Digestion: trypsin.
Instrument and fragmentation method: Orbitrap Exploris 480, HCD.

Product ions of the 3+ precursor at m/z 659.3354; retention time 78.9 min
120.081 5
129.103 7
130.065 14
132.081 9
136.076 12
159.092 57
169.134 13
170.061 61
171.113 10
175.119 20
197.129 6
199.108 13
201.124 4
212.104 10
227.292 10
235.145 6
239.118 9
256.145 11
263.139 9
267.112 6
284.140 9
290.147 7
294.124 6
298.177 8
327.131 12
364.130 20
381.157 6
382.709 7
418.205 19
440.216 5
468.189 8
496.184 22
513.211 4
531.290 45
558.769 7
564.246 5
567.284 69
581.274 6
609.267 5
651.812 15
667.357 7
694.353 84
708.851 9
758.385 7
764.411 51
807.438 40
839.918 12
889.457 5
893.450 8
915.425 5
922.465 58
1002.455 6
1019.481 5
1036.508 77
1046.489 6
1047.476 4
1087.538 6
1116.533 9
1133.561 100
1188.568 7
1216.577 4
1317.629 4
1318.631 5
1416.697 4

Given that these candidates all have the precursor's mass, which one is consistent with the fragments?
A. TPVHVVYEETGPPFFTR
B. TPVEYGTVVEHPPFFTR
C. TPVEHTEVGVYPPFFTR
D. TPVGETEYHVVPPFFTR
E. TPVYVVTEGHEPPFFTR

Candidate E, TPVYVVTEGHEPPFFTR. The number of matched b and y ions is 9 for A, 8 for B, 9 for C, 8 for D and 14 for E.

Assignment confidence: confident
What each peak is:
mz,ion
120.081,imm(F)
136.076,imm(Y)
171.113,a2
175.119,y1
199.108,b2
298.177,b3
382.709,y6 2+
667.357,y5
708.851,y12 2+
758.385,y13 2+
764.411,y6
839.918,y14 2+
893.450,y7
1087.538,y9
1216.577,y10
1317.629,y11
1318.631,y11 13C
1416.697,y12